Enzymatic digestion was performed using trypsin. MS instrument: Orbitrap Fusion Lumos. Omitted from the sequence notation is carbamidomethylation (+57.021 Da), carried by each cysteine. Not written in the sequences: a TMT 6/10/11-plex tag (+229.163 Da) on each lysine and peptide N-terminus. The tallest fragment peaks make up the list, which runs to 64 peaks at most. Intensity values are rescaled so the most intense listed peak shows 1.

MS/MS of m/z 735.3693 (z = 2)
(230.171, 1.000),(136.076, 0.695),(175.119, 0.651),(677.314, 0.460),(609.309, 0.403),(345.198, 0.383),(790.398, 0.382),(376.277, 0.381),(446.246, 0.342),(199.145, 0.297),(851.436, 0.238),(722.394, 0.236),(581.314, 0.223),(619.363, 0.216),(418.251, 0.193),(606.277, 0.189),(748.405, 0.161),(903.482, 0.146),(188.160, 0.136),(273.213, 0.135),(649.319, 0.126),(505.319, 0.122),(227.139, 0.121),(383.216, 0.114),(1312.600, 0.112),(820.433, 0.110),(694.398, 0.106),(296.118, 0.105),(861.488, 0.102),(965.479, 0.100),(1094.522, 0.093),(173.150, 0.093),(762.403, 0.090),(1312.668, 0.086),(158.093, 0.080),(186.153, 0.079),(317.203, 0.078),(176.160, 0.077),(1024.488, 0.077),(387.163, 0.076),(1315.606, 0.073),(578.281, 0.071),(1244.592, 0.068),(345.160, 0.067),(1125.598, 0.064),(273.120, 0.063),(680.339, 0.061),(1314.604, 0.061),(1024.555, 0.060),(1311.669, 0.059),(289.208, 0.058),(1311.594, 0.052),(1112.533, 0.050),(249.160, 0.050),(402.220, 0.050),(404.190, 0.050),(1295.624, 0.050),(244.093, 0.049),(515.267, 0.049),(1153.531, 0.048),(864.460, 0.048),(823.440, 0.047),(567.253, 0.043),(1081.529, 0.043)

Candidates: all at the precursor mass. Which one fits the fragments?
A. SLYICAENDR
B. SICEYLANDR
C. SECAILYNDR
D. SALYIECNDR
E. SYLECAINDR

C fits best. Tally of matched b and y ions: 5 for A, 5 for B, 14 for C, 5 for D and 6 for E.

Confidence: very high
Peak assignments: Y immonium at 136.076 | y1-NH3 at 158.093 | y1 at 175.119 | tag ion at 230.171 | y2-NH3 at 273.120 | a1 at 289.208 | b1 at 317.203 | CAI internal at 345.160 | y3-NH3 at 387.163 | y3 at 404.190 | a2 at 418.251 | b2 at 446.246 | y4 at 567.253 | a3 at 578.281 | b3 at 606.277 | a4 at 649.319 | b4 at 677.314 | y5 at 680.339 | a5 at 762.403 | b5 at 790.398 | y7 at 864.460 | b6 at 903.482 | y8 at 1024.488 | y9 at 1153.531 | b9 at 1295.624
Further peaks fit a co-eluting peptide: DTYLENEK (2+, m/z 735.40): y1 at 376.277 | y2 at 505.319 | b3 at 609.309 | y3 at 619.363 | b4 at 722.394 | y4 at 748.405 | b5 at 851.436 | y5 at 861.488 | b6 at 965.479 | y6 at 1024.555 | b7 at 1094.522 | y7 at 1125.598